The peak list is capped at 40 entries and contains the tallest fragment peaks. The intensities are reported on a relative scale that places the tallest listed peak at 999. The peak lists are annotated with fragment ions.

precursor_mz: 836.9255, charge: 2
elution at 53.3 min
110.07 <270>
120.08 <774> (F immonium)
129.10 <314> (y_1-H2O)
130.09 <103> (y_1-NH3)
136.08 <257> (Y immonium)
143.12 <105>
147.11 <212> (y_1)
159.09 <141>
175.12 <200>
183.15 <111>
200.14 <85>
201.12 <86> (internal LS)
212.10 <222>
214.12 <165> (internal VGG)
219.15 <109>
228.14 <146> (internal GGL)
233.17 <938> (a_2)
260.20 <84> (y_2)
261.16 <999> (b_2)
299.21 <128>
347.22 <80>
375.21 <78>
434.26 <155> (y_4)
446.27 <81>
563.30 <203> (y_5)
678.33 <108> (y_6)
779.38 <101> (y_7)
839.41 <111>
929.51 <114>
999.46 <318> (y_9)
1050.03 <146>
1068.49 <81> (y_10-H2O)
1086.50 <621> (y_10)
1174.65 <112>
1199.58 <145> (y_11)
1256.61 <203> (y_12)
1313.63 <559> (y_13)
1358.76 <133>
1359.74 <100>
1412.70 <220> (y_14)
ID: LFVGGLSYGTDESSLK
Estimated confidence: confident, 99%
Elemental formula: C75H117N17O26
Calculated monoisotopic mass: 1671.8356 Da
Error: +0.5 ppm
Intensity explained: 75%
Cleavages seen: 12 of 15
Precursor neutral mass: 1671.836 Da

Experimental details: Cleavage enzyme: trypsin. MS2 fragmentation method: HCD.